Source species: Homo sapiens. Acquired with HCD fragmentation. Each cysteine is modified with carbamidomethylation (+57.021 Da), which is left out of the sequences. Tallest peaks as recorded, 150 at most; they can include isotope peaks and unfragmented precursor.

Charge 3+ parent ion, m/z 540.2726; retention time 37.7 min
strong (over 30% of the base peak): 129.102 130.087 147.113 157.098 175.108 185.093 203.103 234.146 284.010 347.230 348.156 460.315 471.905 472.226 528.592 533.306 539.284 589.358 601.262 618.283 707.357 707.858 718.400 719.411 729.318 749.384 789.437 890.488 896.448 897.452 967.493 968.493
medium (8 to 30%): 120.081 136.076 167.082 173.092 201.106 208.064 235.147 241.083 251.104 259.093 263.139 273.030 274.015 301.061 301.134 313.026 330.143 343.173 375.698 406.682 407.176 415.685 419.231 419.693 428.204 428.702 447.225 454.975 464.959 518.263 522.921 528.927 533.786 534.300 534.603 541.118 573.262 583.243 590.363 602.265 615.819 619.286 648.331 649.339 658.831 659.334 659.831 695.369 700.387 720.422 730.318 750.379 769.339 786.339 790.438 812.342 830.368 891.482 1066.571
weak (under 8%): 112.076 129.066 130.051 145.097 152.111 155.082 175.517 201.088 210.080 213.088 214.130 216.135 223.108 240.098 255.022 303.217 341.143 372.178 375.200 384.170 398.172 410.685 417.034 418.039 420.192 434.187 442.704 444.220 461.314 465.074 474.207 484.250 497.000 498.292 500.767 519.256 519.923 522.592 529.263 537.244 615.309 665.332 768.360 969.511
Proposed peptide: GREEEQTAEEILSK
ID confidence: very high
Modified residues: none
Calculated monoisotopic mass: 1617.7846 Da
Explained intensity: 34%
Source protein: Beta-adducin (ADD2, P35612)
Organism: Homo sapiens
Precursor neutral mass: 1617.796 Da
Order taken from the database: G1-R2
Annotated peaks: 718.400 (y6), 130.087 (y1-NH3), 601.262 (b5), 234.146 (y2), 789.437 (y7), 729.318 (b6), 589.358 (y5), 347.230 (y3), 460.315 (y4), 890.488 (y8), 129.102 (y1-H2O), 147.113 (y1), 790.438 (y7+i), 700.387 (y6-H2O), 406.682 (b7-H2O^2), 235.147 (y2+i), 602.265 (b5+i), 583.243 (b5-H2O), 590.363 (y5+i), 730.318 (b6+i), 415.685 (b7^2), 573.262 (a5), 407.176 (b7-NH3^2), 301.134 (b5^2), 343.173 (b3), 830.368 (b7), 461.314 (y4+i), 216.135 (y2-H2O), 500.767 (y9-H2O^2), 214.130 (b2), 372.178 (EEI internal)